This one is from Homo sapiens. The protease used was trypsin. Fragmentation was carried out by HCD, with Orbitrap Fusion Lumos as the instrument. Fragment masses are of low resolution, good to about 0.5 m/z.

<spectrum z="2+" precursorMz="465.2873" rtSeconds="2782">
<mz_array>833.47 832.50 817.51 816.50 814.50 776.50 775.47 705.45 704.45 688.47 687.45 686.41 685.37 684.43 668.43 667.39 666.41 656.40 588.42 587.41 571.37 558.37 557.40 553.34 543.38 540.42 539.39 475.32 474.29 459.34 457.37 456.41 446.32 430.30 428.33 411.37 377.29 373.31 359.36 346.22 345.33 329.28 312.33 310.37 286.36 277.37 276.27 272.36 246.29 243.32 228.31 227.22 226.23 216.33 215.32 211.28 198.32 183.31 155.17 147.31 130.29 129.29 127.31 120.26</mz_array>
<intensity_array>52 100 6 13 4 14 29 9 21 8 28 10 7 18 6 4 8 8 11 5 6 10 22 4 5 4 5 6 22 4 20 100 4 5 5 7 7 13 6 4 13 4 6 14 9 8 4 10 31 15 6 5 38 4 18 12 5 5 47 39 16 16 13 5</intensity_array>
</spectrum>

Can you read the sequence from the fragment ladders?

With m/z 465.2873 and charge 2+, the precursor has a neutral mass of 928.560 Da.

y series, C-terminal residue first, counted from water plus a proton (19.018):
y1 147.31: +128.29 = K/Q
y2 246.29: +98.98 = V
y3 359.36: +113.07 = L/I
y4 474.29: +114.93 = D
y? 816.50: +342.21 = tentatively R + W, order unknown
MH+ minus the last y ion: 113.07 = L/I

b series | from N-terminus | start H+ (1.007):
b? 571.37: +570.36 = an unresolved gap
b? 684.43: +113.06 = L/I
Interval from the last b ion to the full peptide (MH+ less H2O): 227.13 = tentatively A + R, or K/Q + V, or L/I + N, order unknown

Reading, N- to C-terminus: L[342.21 Da]DLV(K/Q) (unresolved stretches are given as masses). I and L are not distinguished.

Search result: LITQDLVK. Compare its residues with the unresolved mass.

ITQ accounts for the 342.21 gap (calc. 342.190).
Whole peptide: calculated 928.559 Da, measured 928.560.

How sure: 99%
Fragment matches:
ion	m/z
y1	147.31
y2	246.29
y4	474.29
b6	684.43
y1-H2O	129.29
b3-H2O	310.37
y7	816.50
y6-NH3	686.41
b6-H2O	666.41
y3	359.36
y7 13C	817.51
y2-H2O	228.31
b5	571.37
y4 13C	475.32
a5	543.38
a4	428.33
b5-H2O	553.34